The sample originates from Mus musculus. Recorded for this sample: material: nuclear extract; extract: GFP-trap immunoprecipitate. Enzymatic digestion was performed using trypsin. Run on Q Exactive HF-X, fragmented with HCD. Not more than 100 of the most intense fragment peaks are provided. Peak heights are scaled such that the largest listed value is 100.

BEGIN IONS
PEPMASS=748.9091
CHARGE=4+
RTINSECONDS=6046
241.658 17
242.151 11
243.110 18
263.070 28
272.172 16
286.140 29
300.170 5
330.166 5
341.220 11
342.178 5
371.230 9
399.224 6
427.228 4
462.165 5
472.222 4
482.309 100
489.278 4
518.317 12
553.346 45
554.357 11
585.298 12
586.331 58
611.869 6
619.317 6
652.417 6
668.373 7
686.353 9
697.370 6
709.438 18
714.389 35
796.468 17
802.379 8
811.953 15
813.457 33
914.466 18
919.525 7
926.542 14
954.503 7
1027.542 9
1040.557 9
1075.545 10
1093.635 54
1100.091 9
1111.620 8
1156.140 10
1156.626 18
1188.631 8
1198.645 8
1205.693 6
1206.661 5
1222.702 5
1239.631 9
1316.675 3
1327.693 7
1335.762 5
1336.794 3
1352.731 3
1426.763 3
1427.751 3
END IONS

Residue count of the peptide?
Residue count: 27.

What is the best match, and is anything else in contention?
LGDLWTLDIETLTWNKPSLSGVAPLPR
Confidence: very strong, 99%

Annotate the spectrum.
272.172  y2 +PR
482.309  y4 +PL
241.658  y4++
553.346  y5 +A
652.417  y6 +V
709.438  y7 +G
796.468  y8 +S
1093.635  y11 +PSL
1335.762  y13 +NK
811.953  y15++ +TW
286.140  b3 +LGD
399.224  b4 +L
585.298  b5 +W
686.353  b6 +T
914.466  b8 +LD
1027.542  b9 +I
1239.631  b11-H2O
371.230  a4
300.170  internal-LW
330.166  internal-TLD
427.228  internal-NKPS
472.222  internal-GDLW

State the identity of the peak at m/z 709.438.
m/z 709.438 is identified as y7, representing the last 7 residues (GVAPLPR), charge 1+.

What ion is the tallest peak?
m/z 482.309 represents y4, namely the last 4 residues (PLPR), charge 1+.

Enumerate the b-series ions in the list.
b3, b4, b5, b6, b8 and b9.

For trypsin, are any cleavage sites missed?
Zero.